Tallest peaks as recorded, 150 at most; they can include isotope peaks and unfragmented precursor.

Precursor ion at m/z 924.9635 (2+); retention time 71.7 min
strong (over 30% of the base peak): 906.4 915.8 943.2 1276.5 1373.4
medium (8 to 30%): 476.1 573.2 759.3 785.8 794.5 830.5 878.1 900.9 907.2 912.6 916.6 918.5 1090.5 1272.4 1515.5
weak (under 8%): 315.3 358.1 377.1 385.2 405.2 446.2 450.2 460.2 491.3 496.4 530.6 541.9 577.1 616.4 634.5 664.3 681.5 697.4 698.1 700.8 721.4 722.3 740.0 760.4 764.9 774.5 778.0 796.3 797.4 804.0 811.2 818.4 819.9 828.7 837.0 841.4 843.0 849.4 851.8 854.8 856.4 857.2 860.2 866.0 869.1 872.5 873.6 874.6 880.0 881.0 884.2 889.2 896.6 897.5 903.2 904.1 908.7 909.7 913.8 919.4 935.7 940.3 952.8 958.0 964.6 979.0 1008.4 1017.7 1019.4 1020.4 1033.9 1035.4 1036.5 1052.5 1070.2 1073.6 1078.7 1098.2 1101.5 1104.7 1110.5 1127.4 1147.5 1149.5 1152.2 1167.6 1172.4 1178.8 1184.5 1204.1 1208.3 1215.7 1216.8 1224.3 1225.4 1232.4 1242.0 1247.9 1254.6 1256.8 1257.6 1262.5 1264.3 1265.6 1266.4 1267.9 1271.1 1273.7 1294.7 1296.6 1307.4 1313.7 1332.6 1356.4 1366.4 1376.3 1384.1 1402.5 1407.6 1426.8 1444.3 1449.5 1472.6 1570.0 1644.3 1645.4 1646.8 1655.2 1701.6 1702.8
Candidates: {"VNYVTGPVIFGEPGTNGQ": "very high"}
Mods: none
Formula: C83H125N21O27
Share of listed intensity explained: 47%
Backbone bonds with an ion: 8 of 17
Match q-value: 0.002
Protein: Glucose-6-phosphate isomerase (pgi, A0A1M5WR47)
Position in protein: 370-387
Neutral mass: 1847.912 Da
Specificity: one end was not made by the enzyme
Residues whose order the peaks leave open: V1-Y3, G6-V8, P13-Q18
Assigned peaks:
  377.1 b3
  476.1 y5 or b4
  573.2 y6
  577.1 b5
  759.3 y8
  760.4 y8 isotope
  830.5 b8
  906.4 y9
  907.2 y9 isotope
  915.8 parent-H2O 2+
  943.2 b9
  1019.4 y10
  1020.4 y10 isotope
  1090.5 b10
  1147.5 b11
  1254.6 y13-H2O
  1272.4 y13
  1276.5 b12
  1373.4 y14
  1472.6 y15

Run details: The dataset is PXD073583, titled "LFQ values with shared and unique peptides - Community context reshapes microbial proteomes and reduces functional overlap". Sample details: medium: YCFA medium. Digestion enzyme: trypsin. The peptide ions were fragmented by CID. Fragment tolerance: 0.5 m/z.